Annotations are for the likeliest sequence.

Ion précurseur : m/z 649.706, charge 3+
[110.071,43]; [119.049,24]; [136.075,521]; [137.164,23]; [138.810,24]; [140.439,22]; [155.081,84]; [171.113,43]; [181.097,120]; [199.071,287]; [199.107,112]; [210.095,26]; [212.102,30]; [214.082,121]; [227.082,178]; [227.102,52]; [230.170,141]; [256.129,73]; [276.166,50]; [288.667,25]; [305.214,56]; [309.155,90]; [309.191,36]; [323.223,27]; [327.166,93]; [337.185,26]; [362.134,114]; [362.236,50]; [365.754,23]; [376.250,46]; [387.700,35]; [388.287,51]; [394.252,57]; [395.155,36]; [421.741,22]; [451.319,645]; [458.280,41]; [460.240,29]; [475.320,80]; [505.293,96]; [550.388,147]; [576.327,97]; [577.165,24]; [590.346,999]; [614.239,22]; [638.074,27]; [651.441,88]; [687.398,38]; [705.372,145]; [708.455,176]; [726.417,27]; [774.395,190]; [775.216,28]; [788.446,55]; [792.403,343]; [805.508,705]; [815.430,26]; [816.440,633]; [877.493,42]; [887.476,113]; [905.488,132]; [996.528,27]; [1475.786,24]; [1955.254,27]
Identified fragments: internal PG 155.081, internal PT-CO 171.113, internal PT-H2O 181.097, internal PT 199.107, internal PE 227.102, internal PGT 256.129, intact tag 305.214, internal PTQ-H2O 309.155, internal PTQ 327.166, b1 362.236, y5-H2O++ 394.252, y1 451.319, y6-H2O++ 458.280, b2 475.320, y2 550.388, b3 590.346, y3 651.441, b4 687.398, y4 708.455, a5 788.446, y5 805.508, b5 816.440, b7-H2O 996.528
Peptide call: [TMTpro]-GLDPEPTQPGTVK[TMTpro]
Estimated probability: 99%
Calculated mass: 1946.0970 Da | Share of listed intensity explained: 57% | Backbone bonds with an ion: 10 of 12 | Protein: Neural cell adhesion molecule 1 (Ncam1, A0A8I6ACD2) | Species: Rattus norvegicus | Observed mass: 1946.096 Da

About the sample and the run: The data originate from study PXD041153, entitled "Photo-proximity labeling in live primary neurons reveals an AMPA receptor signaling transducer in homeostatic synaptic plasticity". The origin of the sample is Rattus norvegicus. Recorded for this sample: material: primary neurons. The protein sample was treated with trypsin for digestion. Acquisition instrument: Orbitrap Exploris 480. The software merged each recognised isotope cluster into one peak at charge 1.